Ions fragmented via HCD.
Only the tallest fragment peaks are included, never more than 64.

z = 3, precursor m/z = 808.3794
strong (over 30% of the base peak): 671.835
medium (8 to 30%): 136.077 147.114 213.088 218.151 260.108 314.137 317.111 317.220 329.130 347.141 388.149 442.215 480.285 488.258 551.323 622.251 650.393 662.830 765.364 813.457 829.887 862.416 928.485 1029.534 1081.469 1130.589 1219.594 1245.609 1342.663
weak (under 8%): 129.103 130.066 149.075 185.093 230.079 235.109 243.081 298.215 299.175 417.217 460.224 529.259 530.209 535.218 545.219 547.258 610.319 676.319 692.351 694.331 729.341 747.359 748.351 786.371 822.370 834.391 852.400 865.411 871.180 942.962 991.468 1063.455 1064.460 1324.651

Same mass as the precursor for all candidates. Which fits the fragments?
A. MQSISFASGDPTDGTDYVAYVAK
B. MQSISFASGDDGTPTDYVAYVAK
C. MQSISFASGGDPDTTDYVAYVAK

Option C.

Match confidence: 0.99
What each peak is: y1-H2O at 129.103, imm Y at 136.077, y1 at 147.114, int DP-CO at 185.093, int DP at 213.088, y2 at 218.151, int GGD at 230.079, int SF at 235.109, b2-NH3 at 243.081, b2 at 260.108, int PDT at 314.137, int SGGD at 317.111, y3 at 317.220, b3-H2O at 329.130, b3 at 347.141, b4-H2O at 442.215, b4 at 460.224, y4 at 480.285, int PDTTD at 530.209, b5 at 547.258, y5 at 551.323, y6 at 650.393, y12-H2O²⁺ at 662.830, y12²⁺ at 671.835, b6-H2O at 676.319, b6 at 694.331, b7-H2O at 747.359, b7 at 765.364, y15²⁺ at 786.371, y7 at 813.457, y16²⁺ at 829.887, b8-H2O at 834.391, b8 at 852.400, y17²⁺ at 865.411, y8 at 928.485, y9 at 1029.534, b11-H2O at 1063.455, b11-H2O isotope at 1064.460, b11 at 1081.469, y10 at 1130.589, y11 at 1245.609, y12-H2O at 1324.651, y12 at 1342.663